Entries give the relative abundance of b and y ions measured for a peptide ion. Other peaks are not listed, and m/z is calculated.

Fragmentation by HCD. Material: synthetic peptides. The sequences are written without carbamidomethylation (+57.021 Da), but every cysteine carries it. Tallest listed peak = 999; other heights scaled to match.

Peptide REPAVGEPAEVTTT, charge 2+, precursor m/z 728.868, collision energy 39
120.066	81	y1
221.113	164	y2
322.161	21	y3
370.190	44	b7++
418.717	55	b8++
454.235	143	b9++
454.241	143	b4
518.757	15	b10++
553.309	215	b5
568.291	5	b11++
610.331	146	b6
718.362	5	y7
739.373	999	b7
836.426	20	b8
907.463	236	b9
1036.506	713	b10
1135.574	60	b11
1236.622	24	b12

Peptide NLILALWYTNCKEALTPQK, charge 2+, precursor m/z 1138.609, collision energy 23
228.134	98	b2
341.218	206	b3
372.224	999	y3
454.302	139	b4
473.272	434	y4
525.340	300	b5
586.356	85	y5
638.424	266	b6
657.393	105	y6
786.436	59	y7
819.901	39	y13++
824.503	184	b7
876.443	107	y14++
911.961	39	y15++
914.531	26	y8
953.001	25	b16++
968.503	75	y16++
987.566	102	b8
1025.046	84	y17++
1074.561	81	y9
1088.614	33	b9
1188.604	68	y10
1289.652	197	y11
1452.715	207	y12
1638.794	147	y13
1751.879	31	y14
1904.994	42	b16

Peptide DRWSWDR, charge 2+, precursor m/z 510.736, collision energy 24
175.119	338	y1
272.135	46	b2
290.146	11	y2
366.167	3	b5++
375.172	5	y5++
453.222	999	y6++
458.215	11	b3
476.225	14	y3
545.247	14	b4
563.257	46	y4
731.326	29	b5
749.337	72	y5
846.353	222	b6

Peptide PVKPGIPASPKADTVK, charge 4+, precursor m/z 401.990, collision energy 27
147.113	172	y1
197.128	65	b2
296.694	176	b6++
325.223	46	b3
338.526	572	y10+++
345.221	22	b7++
347.229	67	y3
379.724	62	y7++
380.739	29	b8++
420.243	55	b13+++
423.240	128	y8++
424.255	73	b9++
427.578	31	y13+++
458.759	87	y9++
462.256	41	y4
470.277	42	y14+++
479.298	44	b5
507.285	999	y10++
533.293	162	y5
592.382	141	b6
640.864	100	y13++
661.388	20	y6
680.385	37	b14++
758.441	81	y7
845.473	64	y8
847.504	22	b9
916.510	43	y9
1013.563	17	y10

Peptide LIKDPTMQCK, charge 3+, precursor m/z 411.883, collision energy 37
147.113	701	y1
227.175	75	b2
235.652	36	b4++
307.143	999	y2
382.675	87	y6++
400.223	56	b7++
435.202	197	y3
470.297	228	b4
504.236	40	y8++
560.778	42	y9++
566.242	454	y4
667.290	197	y5
764.343	462	y6
799.438	40	b7
879.370	131	y7
1007.465	26	y8

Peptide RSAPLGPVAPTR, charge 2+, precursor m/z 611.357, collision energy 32
175.119	956	y1
244.140	88	b2
315.178	197	b3
340.198	185	b7++
373.219	199	y3
389.732	93	b8++
425.251	62	b9++
444.257	144	y4
454.272	255	y9++
525.314	126	b5
582.336	383	b6
640.378	203	y6
697.399	352	y7
778.457	325	b8
810.483	103	y8
849.494	999	b9
907.536	497	y9
978.573	327	y10
1047.595	417	b11
1065.605	771	y11